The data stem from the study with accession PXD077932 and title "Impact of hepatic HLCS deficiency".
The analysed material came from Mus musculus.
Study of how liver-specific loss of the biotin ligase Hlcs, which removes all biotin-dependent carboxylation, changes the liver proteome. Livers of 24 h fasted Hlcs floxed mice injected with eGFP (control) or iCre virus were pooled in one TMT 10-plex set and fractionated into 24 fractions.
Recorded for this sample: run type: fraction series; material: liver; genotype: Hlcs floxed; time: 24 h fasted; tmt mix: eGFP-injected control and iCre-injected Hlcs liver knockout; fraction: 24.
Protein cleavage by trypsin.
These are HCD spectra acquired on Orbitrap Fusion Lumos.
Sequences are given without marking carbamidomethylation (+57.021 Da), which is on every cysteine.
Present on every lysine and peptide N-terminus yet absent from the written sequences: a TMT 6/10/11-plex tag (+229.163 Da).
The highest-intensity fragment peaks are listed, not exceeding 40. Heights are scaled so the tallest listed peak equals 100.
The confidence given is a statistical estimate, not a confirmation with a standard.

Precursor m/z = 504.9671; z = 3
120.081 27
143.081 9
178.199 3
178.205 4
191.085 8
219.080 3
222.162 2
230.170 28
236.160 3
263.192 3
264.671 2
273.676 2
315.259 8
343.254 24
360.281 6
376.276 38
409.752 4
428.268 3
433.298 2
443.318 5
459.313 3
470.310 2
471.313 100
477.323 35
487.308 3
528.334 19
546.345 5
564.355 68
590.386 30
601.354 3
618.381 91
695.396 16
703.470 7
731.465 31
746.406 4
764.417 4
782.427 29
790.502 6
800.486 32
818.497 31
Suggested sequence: IQFLSMSTK
Match confidence: secure, 99%
Chemical formula: C63[13C]8H119N13[15N]2O18S | Calculated monoisotopic mass: 1511.8787 Da | Matched intensity: 90% | Cleavages seen: 8 of 8 | Protein match: Alpha-aminoadipic semialdehyde synthase, mitochondrial (Aass, Q99K67) | Organism: Mus musculus
Explained peaks:
mz,ion
471.313,b2
618.381,b3
564.355,y3
376.276,y1
477.323,y2
800.486,b5-H2O
818.497,b5
731.465,b4
590.386,a3
782.427,y5
230.170,cleaved tag
120.081,immonium F
343.254,b1
695.396,y4
315.259,a1
191.085,int. SM-CO
703.470,a4
790.502,a5
546.345,y3-H2O
443.318,a2
764.417,y5-H2O
219.080,int. SM
459.313,y2-H2O
601.354,b3-NH3
273.676,y3-H2O++